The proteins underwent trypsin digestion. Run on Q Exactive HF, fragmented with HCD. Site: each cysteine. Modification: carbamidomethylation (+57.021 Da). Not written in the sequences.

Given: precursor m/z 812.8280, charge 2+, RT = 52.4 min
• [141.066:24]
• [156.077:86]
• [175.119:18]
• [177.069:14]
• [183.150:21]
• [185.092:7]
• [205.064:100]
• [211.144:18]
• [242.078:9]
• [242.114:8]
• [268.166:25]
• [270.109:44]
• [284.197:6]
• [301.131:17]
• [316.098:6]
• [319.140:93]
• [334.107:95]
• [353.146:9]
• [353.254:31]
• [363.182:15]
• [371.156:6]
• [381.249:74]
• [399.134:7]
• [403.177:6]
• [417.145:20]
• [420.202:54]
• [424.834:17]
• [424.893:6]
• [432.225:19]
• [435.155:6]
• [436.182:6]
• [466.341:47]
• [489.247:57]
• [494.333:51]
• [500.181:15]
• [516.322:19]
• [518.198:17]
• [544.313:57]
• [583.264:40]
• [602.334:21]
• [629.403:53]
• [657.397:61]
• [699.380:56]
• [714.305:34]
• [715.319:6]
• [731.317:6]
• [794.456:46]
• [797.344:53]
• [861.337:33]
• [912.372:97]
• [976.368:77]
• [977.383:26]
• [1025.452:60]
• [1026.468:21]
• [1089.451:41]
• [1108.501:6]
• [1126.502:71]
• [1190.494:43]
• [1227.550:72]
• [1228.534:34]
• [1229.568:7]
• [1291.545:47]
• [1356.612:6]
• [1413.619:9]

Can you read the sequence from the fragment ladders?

Precursor: m/z 812.8280; charge: 2+; neutral mass: 1623.641 Da.

y ladder, read from the C-terminal end, beginning with water plus a proton (19.018):
y1 175.119: +156.101 = R
y3 363.182: +188.063 = a gap consistent with G + M, or S + T
y4 420.202: +57.020 = G
y5 583.264: +163.062 = Y
y6 714.305: +131.041 = M
y7 861.337: +147.032 = M(+15.99)
y8 976.368: +115.031 = D
y9 1089.451: +113.083 = L/I
y10 1190.494: +101.043 = T
y11 1291.545: +101.051 = T
Subtracting the last y ion from MH+: 333.10 = a gap consistent with M(+15.99) + W

The b ladder begins at 1.007 (a proton) and is read from the N-terminus:
b2 205.064: +204.057 = a gap consistent with G + M(+15.99)
b3 334.107: +129.043 = E
b4 435.155: +101.048 = T

The steps fix <gap 204.057>ETTLDM[Oxidation]MYG<gap 188.063>R, where a mass stands for residues that they leave open. Each L may be isoleucine.

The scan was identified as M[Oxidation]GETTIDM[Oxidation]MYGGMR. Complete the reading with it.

204.057: M[Oxidation]G, 204.057 by calculation
188.063: GM, 188.062 by calculation
Total: 1623.640 Da calculated, 1623.641 Da from the precursor.

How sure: 98%
Annotated peaks:
175.119 y(1)
363.182 y(3)
420.202 y(4)
583.264 y(5)
714.305 y(6)
861.337 y(7)
976.368 y(8)
1089.451 y(9)
1190.494 y(10)
1291.545 y(11)
205.064 b(2)
334.107 b(3)
435.155 b(4)
403.177 y(4)-NH3
797.344 y(7)-CH4SO
912.372 y(8)-CH4SO
1025.452 y(9)-CH4SO
1126.502 y(10)-CH4SO
1227.550 y(11)-CH4SO
1413.619 y(13)-CH4SO
141.066 b(2)-CH4SO
270.109 b(3)-CH4SO
316.098 b(3)-H2O
371.156 b(4)-CH4SO
417.145 b(4)-H2O
177.069 a(2)